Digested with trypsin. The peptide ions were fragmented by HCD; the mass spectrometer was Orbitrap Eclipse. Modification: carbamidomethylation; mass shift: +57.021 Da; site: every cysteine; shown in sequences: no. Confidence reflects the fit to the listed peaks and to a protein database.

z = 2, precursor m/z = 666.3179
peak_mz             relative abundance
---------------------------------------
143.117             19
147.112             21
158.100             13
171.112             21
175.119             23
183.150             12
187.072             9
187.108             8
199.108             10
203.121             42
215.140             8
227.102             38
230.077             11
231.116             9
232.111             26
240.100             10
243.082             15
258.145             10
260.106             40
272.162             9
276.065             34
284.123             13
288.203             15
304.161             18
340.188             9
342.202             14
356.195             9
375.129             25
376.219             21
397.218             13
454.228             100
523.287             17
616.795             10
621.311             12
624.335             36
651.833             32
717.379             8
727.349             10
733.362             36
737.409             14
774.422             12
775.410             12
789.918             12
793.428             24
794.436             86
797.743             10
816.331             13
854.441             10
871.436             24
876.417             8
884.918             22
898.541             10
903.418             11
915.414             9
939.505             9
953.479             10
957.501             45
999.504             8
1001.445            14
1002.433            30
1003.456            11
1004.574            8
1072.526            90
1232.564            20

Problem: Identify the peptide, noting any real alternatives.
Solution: VCDYGLTFTQK
P(correct): 0.99

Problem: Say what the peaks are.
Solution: 147.112 is y1, 376.219 is y3, 523.287 is y4, 624.335 is y5, 737.409 is y6, 794.436 is y7, 957.501 is y8, 1072.526 is y9, 1232.564 is y10, 260.106 is b2, 375.129 is b3, 258.145 is y2-NH3, 304.161 is y5-NH3++, 939.505 is y8-H2O, 232.111 is a2, 272.162 is int. GLT

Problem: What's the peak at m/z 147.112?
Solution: That peak, m/z 147.112, is y1: the last residue (K), charge 1+.